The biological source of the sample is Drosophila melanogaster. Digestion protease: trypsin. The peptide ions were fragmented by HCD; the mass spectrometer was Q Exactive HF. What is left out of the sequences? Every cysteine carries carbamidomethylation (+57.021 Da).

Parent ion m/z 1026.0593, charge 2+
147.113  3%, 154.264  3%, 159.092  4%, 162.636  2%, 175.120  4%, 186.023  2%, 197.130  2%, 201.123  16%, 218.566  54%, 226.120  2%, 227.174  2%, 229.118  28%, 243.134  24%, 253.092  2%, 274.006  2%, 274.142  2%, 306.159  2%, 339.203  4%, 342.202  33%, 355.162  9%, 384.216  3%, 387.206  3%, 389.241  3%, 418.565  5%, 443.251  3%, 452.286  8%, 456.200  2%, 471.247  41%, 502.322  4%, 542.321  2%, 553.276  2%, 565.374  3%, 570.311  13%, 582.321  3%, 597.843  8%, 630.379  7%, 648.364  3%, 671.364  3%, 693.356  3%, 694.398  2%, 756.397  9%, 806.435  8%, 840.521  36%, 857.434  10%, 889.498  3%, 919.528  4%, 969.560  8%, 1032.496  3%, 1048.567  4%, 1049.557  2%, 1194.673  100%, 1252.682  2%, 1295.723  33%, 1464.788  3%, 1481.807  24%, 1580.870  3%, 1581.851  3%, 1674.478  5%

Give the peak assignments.
147.113 = y1, 159.092 = imm. W, 201.123 = a2, 226.120 = int(PQ), 227.174 = int(LL), 229.118 = b2, 243.134 = int(LE), 339.203 = int(PIQ), 342.202 = b3, 355.162 = int(PQE), 387.206 = int(VWT), 389.241 = y3, 443.251 = a4, 452.286 = int(PIQL), 471.247 = b4, 502.322 = y4, 542.321 = a5, 565.374 = int(PIQLL), 570.311 = b5, 597.843 = y10^2, 630.379 = y5, 648.364 = y11^2, 693.356 = int(PQEPIQ), 756.397 = b6, 840.521 = y7, 857.434 = b7, 969.560 = y8, 1194.673 = y10, 1295.723 = y11, 1464.788 = y12-NH3, 1481.807 = y12, 1580.870 = y13

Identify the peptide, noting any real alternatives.
DLLEVWTPQEPIQLLEK, 0.99

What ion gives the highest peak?
m/z: 1194.673 | Ion: y10 | Description: the last 10 residues (PQEPIQLLEK), charge 1+